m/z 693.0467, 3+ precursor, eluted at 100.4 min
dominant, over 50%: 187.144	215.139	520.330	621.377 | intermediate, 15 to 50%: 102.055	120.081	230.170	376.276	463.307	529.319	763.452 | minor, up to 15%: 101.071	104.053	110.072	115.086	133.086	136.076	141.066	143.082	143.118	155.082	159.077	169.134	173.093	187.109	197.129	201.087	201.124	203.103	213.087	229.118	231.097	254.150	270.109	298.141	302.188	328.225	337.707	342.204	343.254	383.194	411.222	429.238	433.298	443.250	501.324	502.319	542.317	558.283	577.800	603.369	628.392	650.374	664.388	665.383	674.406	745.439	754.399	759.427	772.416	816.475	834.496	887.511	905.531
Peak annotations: imm E = 102.055, int AA-CO = 115.086, int GT-H2O = 141.066, int AA = 143.082, int AT-H2O = 155.082, int GT = 159.077, int AT = 173.093, a(2) = 187.144, b(2)-H2O = 197.129, int EA = 201.087, int VT = 201.124, int TE-CO = 203.103, int TE-H2O = 213.087, b(2) = 215.139, int LD = 229.118, whole tag = 230.170, int TE = 231.097, y(4)-H2O²⁺ = 302.188, b(3) = 328.225, y(5)-H2O²⁺ = 337.707, int LLD = 342.204, y(1) = 376.276, int LDVT = 429.238, b(4) = 443.250, y(2) = 463.307, y(3)-H2O = 502.319, y(3) = 520.330, b(5) = 542.317, y(4)-H2O = 603.369, y(4) = 621.377, y(5)-H2O = 674.406, y(6)-H2O = 745.439, b(7)-H2O = 754.399, y(6) = 763.452, b(7) = 772.416, y(7)-H2O = 816.475, y(7) = 834.496, y(8)-H2O = 887.511, y(8) = 905.531
Proposed peptides:
#1 TLLDVTELGTEAAAATGSK[TMT6plex], probability 99%
Modifications: a TMT 6/10/11-plex tag on K19
Theoretical neutral mass: 2076.1153 Da
Precursor error: +1.4 ppm
Explained intensity: 76%
Backbone bonds with an ion: 12 of 18
From protein: Serpin family A member 3 (SERPINA3, A0A8P0NIS8)
Location: 362-380
Protein's organism: Canis lupus
Measured neutral mass: 2076.118 Da
Order not fixed by the main ion series: T1-L2, T6-E7, L8-E11

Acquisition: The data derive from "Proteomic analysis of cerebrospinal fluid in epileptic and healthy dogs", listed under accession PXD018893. The sample material stems from Canis lupus familiaris. Recorded for this sample: material: cerebrospinal fluid. Proteins were digested with trypsin. The measurements were made on Q Exactive Plus.